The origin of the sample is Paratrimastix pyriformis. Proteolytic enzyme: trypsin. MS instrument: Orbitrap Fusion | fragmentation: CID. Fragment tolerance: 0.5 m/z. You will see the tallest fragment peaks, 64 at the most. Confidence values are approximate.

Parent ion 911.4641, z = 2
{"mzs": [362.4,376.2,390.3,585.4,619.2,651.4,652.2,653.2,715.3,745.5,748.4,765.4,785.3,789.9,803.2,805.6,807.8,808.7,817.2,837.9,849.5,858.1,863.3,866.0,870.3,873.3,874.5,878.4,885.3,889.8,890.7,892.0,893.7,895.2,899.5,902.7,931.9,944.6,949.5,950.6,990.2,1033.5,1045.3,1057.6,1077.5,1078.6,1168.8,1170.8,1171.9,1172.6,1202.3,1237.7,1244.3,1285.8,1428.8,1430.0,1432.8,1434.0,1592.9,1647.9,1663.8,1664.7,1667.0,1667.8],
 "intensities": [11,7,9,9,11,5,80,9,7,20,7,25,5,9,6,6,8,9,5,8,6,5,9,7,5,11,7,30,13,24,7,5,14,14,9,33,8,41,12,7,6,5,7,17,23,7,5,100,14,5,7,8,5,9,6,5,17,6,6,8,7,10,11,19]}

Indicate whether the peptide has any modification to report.
Yes. To be listed: a TMT 6/10/11-plex tag on the N-terminus, carbamidomethylation on C1 and carbamidomethylation on C8.

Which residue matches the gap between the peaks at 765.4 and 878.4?
It works out to 113.0, which fits leucine or isoleucine (L/I) (residue mass 113.1).

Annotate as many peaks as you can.
y5 (585.4), y6 (745.5), y7 (873.3), y8 (944.6), y9 (1057.6), y10 (1170.8), y11 (1285.8), y12 (1432.8), b1 (390.3), b3 (652.2), b4 (765.4), b5 (878.4), b6 (949.5), b7 (1077.5), b8 (1237.7), b12 (1647.9), a1 (362.4), parent-H2O(2+) (902.7), b3 13C (653.2), y7 13C (874.5), b6 13C (950.6), b7 13C (1078.6), y10 13C (1171.9), y12 13C (1434.0)

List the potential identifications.
[+229.1629]-C[+57.0215]FDLLAQC[+57.0215]PALER
Est. probability: 0.99
Other candidates: -

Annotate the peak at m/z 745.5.
The annotation at m/z 745.5 is y6, which stands for the last 6 residues (CPALER), charge 1+.

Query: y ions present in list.
y5, y6, y7, y8, y9, y10, y11 and y12.